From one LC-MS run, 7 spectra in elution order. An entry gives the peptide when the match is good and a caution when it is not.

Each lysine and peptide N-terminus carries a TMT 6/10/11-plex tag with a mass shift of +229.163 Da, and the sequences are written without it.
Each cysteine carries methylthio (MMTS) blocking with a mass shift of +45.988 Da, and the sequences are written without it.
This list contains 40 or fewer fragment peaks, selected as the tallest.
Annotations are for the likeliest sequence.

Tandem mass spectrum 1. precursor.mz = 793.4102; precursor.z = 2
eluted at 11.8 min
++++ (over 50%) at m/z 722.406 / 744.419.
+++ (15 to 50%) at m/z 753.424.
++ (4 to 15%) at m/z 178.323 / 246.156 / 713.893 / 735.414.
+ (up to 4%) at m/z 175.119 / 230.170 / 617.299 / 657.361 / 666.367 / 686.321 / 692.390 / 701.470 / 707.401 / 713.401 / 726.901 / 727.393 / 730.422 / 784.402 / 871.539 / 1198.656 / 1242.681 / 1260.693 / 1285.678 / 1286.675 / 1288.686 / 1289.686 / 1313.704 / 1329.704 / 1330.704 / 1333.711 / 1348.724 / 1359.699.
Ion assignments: 175.12 = y1 +R; 246.16 = y2 +A; 617.30 = y5 +NQE; 701.47 = b2 +NK; 686.32 = y6-H3PO4; 871.54 = b4-H3PO4; 1242.68 = b7-H3PO4; 1313.70 = b8-H3PO4; 657.36 = b8-H3PO4 2+; 744.42 = parent-H3PO4 2+; 784.40 = parent-H2O 2+; 230.17 = intact tag
Peptide candidates:
1. NKTS[Phospho]NQEAR [0.95]
2. NKT[Phospho]SNQEAR [0.05]
The peaks do not settle the modification site.
Error: +2.0 ppm
Source protein: Dystrophin (Dmd, P11531)
Location: 2532-2540

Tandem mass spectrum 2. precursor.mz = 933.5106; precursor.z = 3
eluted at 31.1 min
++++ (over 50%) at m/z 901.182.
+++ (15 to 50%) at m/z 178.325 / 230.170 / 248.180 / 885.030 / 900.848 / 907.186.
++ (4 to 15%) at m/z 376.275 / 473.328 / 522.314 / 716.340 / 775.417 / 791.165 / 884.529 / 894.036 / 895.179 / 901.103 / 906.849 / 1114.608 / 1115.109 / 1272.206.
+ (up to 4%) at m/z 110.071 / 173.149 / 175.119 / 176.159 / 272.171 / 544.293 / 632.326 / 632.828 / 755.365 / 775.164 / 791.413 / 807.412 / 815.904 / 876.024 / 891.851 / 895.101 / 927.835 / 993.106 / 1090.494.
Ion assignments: 376.28 = y1 +K; 473.33 = y2 +P; 544.29 = b3 +GQE; 716.34 = b5 +GD; 993.11 = y13-H3PO4 2+; 1114.61 = b16-H3PO4 2+; 900.85 = parent-H3PO4 3+; 927.84 = parent-NH3 3+; 230.17 = intact tag; 1115.11 = b16-H3PO4 2+ 13C
Peptide candidates:
1. GQEGDATSKSPVGEKS[Phospho]PK [0.40]
2. GQEGDATSKS[Phospho]PVGEKSPK [0.15]
The peaks do not settle the modification site.

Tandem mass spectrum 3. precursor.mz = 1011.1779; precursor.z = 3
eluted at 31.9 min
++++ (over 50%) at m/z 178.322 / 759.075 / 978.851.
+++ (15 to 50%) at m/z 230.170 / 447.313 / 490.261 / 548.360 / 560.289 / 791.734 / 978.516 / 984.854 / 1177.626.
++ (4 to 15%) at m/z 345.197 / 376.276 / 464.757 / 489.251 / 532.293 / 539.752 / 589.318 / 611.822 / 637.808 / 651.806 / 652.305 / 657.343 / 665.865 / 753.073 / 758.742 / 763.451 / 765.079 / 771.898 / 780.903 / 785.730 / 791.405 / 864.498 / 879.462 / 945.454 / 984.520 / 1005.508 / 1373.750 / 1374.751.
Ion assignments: 376.28 = y1 +K; 447.31 = y2 +A; 548.36 = y3 +T; 763.45 = y5 +SQ; 864.50 = y6 +T; 1177.63 = y9 +PSE; 589.32 = y9 2+; 1373.75 = y11 +PV; 345.20 = b1 +D; 489.25 = b3 +GS; 560.29 = b4 +A; 657.34 = b5 +P; 651.81 = b10 2+; 490.26 = b8-H3PO4 2+; 780.90 = b14-H3PO4 2+; 532.29 = a4; 978.52 = parent-H3PO4 3+; 1005.51 = parent-NH3 3+; 230.17 = intact tag; 652.31 = b10 2+ 13C; 1374.75 = y11 13C
Peptide candidates:
1. DGSAPPRS[Phospho]PQPATSPVPSETSQTAK [0.90]
2. DGSAPPRSPQPATS[Phospho]PVPSETSQTAK [0.10]
The peaks do not settle the modification site.
Error: +1.8 ppm
Source protein: Unconventional myosin-XVIIIa (Myo18a, A0A4Y5WWJ7)
Location: 40-64

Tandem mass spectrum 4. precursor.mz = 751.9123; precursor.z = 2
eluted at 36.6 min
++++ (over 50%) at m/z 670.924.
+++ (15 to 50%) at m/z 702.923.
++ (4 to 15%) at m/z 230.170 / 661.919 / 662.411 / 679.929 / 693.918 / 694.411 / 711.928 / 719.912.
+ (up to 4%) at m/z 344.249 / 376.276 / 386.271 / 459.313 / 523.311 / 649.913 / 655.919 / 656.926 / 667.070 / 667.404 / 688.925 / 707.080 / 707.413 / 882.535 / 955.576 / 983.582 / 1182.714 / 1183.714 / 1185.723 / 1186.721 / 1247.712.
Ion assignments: 376.28 = y1 +K; 523.31 = y2 +M[Oxidation]; 386.27 = b1 +R; 459.31 = y2-CH4SO; 882.54 = b7-H3PO4; 702.92 = parent-H3PO4 2+; 719.91 = parent-CH4SO 2+; 230.17 = intact tag
Peptide candidates:
1. RGS[Phospho]LLGSM[Oxidation]K [0.55]
2. RGSLLGS[Phospho]M[Oxidation]K [0.35]
The peaks do not settle the modification site.
Source protein: Junctophilin-1 (Jph1, Q9ET80)
Location: 214-222

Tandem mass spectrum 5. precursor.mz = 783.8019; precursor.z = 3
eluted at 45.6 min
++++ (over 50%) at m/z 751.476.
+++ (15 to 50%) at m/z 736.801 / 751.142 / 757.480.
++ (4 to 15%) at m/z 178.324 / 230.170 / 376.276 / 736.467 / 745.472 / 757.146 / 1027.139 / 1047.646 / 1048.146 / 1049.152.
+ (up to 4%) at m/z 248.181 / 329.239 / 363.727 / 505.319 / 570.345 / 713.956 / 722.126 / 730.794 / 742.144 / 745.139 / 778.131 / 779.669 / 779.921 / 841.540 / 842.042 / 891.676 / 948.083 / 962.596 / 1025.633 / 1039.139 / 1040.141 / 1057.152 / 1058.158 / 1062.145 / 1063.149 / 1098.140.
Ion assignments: 376.28 = y1 +K; 505.32 = y2 +E; 713.96 = y9 2+; 841.54 = y11 2+ +RV; 329.24 = b1 +V; 570.35 = b4-H3PO4; 363.73 = b5-H3PO4 2+; 751.14 = parent-H3PO4 3+; 778.13 = parent-NH3 3+; 230.17 = intact tag; 842.04 = y11 2+ 13C
Peptide candidates:
1. VGTT[Phospho]RVPLTGPVKEK [0.55]
2. VGT[Phospho]TRVPLTGPVKEK [0.35]
The peaks do not settle the modification site.
Source protein: Sarcoplasmic/endoplasmic reticulum calcium ATPase 1 (Atp2a1, Q8R429)
Location: 530-544

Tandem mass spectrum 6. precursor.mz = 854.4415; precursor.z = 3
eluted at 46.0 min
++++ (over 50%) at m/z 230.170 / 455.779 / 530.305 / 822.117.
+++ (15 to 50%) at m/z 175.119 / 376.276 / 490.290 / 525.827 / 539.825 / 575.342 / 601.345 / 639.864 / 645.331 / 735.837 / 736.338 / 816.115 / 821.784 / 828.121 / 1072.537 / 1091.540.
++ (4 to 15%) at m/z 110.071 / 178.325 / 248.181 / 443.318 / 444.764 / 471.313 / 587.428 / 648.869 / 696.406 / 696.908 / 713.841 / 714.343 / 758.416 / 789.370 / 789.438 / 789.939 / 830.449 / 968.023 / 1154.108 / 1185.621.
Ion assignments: 175.12 = y1 +R; 530.31 = y4 +NLQ; 645.33 = y5 +D; 758.42 = y6 +I; 1072.54 = y9 +GEQ; 1185.62 = y10 +L; 587.43 = b1 +K; 455.78 = b4 2+ +HAD; 490.29 = b5-H3PO4 2+; 539.83 = b6-H3PO4 2+; 575.34 = b7-H3PO4 2+; 639.86 = b8-H3PO4 2+; 696.41 = b9-H3PO4 2+; 789.44 = b11-H3PO4 2+; 821.78 = parent-H3PO4 3+; 110.07 = imm. H; 230.17 = intact tag; 696.91 = b9-H3PO4 2+ 13C; 789.94 = b11-H3PO4 2+ 13C
Peptide candidates:
1. KHADS[Phospho]VAELGEQIDNLQR [0.99]
Error: -1.0 ppm

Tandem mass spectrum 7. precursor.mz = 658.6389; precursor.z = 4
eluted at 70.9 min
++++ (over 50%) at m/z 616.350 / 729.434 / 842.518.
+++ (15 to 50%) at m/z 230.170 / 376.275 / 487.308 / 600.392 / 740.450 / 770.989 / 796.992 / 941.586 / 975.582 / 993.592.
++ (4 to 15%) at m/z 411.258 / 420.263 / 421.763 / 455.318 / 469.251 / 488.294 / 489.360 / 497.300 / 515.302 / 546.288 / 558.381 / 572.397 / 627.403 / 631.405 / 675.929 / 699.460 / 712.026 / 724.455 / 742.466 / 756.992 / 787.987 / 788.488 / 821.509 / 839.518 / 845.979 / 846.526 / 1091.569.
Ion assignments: 376.28 = y1 +K; 489.36 = y2 +I; 469.25 = y6 2+; 1091.57 = y8 +PG; 546.29 = y8 2+; 845.98 = y11 2+ +IEK; 616.35 = b4; 729.43 = b5 +I; 842.52 = b6 +L; 941.59 = b7 +V; 770.99 = b10 2+ +IEK; 558.38 = y3-H3PO4; 742.47 = y5-H3PO4; 839.52 = y6-H3PO4; 420.26 = y6-H3PO4 2+; 993.59 = y8-H3PO4; 497.30 = y8-H3PO4 2+; 675.93 = y9-H3PO4 2+; 740.45 = y10-H3PO4 2+; 796.99 = y11-H3PO4 2+; 846.53 = y12-H3PO4 2+; 455.32 = int KP; 487.31 = int EK; 600.39 = int IEK; 699.46 = int VIEK; 230.17 = intact tag
Peptide candidates:
1. ASIDILVIEKPGPPSS[Phospho]IK [0.80]
2. ASIDILVIEKPGPPS[Phospho]SIK [0.20]
The peaks do not settle the modification site.
Source protein: Myosin-binding protein H (Mybph, P70402)
Location: 263-280

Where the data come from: The sample comes from Mus musculus. The study asks how the natural compound Corylin delays aging in mice, using proteome, phosphoproteome and lysine acetylome profiling of quadriceps, kidney and liver from male and female mice. Young, aged, and aged Corylin-treated mice are compared, with samples multiplexed by TMT 10-plex labeling alongside a pooled reference channel. These runs are the phosphoproteome part. The sample: strain: C57BL/6J; material: quadriceps muscle; extract: TiO2 phosphopeptide enrichment (acetyl-lysine flow-through); sex: male; mixed groups: young, aged, aged + Corylin, pooled reference. The digest was prepared with trypsin. Measurements were performed with Orbitrap Fusion Lumos as the instrument.